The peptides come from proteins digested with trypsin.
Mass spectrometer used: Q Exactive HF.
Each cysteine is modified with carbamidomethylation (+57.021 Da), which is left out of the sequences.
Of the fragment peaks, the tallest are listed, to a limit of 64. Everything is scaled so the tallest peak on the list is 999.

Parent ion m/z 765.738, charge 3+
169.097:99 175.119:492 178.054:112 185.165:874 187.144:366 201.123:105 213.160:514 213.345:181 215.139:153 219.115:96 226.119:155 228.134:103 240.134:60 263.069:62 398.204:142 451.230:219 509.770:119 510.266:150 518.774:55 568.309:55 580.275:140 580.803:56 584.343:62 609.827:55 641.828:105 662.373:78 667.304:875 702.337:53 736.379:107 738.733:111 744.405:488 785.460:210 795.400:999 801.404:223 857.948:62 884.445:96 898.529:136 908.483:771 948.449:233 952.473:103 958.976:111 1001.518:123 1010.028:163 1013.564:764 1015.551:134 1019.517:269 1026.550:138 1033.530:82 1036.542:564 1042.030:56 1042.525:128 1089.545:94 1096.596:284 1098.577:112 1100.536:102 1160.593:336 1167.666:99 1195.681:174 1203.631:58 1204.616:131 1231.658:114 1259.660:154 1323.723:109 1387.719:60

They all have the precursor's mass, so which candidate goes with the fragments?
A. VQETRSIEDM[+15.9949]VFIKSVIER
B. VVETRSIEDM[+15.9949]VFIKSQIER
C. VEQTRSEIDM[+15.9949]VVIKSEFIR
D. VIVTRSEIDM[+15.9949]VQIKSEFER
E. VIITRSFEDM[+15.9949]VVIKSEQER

(D)

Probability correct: 0.99
Matched peaks: 175.119 = y1 | 451.230 = y3 | 226.119 = y3++ | 580.275 = y4 | 667.304 = y5 | 795.400 = y6 | 398.204 = y6++ | 908.483 = y7 | 1036.542 = y8 | 518.774 = y8++ | 568.309 = y9++ | 641.828 = y10++ | 1042.030 = y17++ | 1098.577 = y18++ | 213.160 = b2 | 898.529 = b8 | 1013.564 = b9 | 1160.593 = b10 | 580.803 = b10++ | 1259.660 = b11 | 1387.719 = b12 | 1019.517 = y8-NH3 | 509.770 = y8-H2O++ | 510.266 = y8-NH3++ | 609.827 = y10-CH4SO++ | 1010.028 = y17-CH4SO++ | 1096.596 = b10-CH4SO | 1323.723 = b12-CH4SO | 185.165 = a2 | 744.405 = prec-CH4SO+++ | 201.123 = internal VT | 228.134 = internal VQ | 263.069 = internal DM[+15.9949] | 1042.525 = y17++ iso1